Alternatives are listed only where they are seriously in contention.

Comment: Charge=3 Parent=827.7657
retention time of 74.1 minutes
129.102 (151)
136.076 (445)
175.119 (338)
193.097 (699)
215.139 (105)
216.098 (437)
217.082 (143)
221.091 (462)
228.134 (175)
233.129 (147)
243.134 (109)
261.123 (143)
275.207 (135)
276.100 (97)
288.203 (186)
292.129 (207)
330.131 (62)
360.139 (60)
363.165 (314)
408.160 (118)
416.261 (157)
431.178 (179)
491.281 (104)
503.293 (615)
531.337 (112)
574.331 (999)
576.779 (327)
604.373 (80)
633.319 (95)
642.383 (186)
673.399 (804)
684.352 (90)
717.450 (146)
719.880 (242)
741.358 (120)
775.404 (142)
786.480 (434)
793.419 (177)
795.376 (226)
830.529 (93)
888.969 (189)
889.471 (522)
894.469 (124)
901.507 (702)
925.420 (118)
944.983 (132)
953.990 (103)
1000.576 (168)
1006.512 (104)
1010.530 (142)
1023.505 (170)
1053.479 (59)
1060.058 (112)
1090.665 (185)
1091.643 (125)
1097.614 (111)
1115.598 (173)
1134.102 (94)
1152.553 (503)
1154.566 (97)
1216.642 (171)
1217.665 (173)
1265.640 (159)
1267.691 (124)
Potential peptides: {"VQVEHTVTEEITDVDLVASQLR": "99%"}
Formula: C106H177N29O39; Precursor mass error: -0.2 ppm; Explained intensity: 56%; Bonds covered: 16 of 21; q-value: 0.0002; Precursor neutral mass: 2480.275 Da
Marked peaks: y1 at 175.119, y2 at 288.203, y3 at 416.261, y4 at 503.293, y5 at 574.331, y6 at 673.399, y7 at 786.480, y8 at 901.507, y9 at 1000.576, y10 at 1115.598, y11 at 1216.642, b2 at 228.134, b7 at 793.419, b8 at 894.469, b9 at 1023.505, b10 at 1152.553, b10++ at 576.779, b11 at 1265.640, b11++ at 633.319, b13++ at 741.358, b7-H2O at 775.404, internal IT at 215.139, internal SQ at 216.098, internal TD at 217.082, internal EI at 243.134, internal DVD at 330.131, internal TEE at 360.139, internal TDVD at 431.178, y11 iso1 at 1217.665

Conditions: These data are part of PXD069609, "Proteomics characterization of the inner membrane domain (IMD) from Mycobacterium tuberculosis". Species sampled: Mycobacterium tuberculosis TBR27. Membrane fractions pelleted, SDS-PAGE short run, in-gel trypsin digestion; nanoLC on C18 column, 150 min gradient, Q Exactive DDA, HCD. Sample details: material: inner membrane domain fraction; medium: Middlebrook 7H9 with OADC. Digestion: trypsin. Data acquired on Q Exactive.